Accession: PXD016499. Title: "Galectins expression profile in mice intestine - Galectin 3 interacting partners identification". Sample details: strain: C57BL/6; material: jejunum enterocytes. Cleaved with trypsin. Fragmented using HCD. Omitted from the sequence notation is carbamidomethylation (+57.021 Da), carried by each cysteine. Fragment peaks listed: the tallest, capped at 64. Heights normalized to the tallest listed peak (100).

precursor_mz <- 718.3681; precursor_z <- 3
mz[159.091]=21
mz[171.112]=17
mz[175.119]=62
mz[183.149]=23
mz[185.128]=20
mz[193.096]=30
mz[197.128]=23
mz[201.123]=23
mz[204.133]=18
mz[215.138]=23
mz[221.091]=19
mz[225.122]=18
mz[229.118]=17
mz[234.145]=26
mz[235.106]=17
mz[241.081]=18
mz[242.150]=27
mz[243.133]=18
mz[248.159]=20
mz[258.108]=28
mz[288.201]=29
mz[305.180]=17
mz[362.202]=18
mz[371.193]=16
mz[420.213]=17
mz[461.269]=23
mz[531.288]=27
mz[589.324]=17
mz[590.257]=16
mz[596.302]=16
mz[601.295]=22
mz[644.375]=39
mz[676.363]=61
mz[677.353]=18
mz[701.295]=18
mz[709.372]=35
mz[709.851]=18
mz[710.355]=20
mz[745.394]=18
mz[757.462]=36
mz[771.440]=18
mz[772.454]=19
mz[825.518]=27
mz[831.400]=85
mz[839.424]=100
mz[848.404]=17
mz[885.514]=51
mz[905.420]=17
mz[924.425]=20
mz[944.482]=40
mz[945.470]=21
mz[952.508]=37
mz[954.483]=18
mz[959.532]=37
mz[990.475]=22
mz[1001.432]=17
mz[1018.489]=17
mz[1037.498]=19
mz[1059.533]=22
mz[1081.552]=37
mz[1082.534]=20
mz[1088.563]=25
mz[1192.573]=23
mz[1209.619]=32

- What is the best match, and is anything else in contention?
  - KNM[Oxidation]AEQIIQEIYSQVQSK	99%

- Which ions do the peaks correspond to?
  234.15,y2+
362.20,y3+
371.19,internal-EQI
420.21,y7++
461.27,y4+
589.32,y5+
590.26,b5+
596.30,y10-H2O++
601.30,b10++
676.36,y6+
701.30,b6-NH3+
831.40,b7+
839.42,y7+
944.48,b8+
952.51,y8+
1081.55,y9+
1192.57,y10-NH3+
1209.62,y10+

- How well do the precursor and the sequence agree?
  Calculated m/z: 718.3684; error: -0.4 ppm.

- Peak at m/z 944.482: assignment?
  m/z 944.482 is labelled b8+, which refers to the first 8 residues (KNMAEQII), charge 1+.

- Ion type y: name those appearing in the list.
  y2, y3, y4, y5, y6, y7, y8, y9 and y10.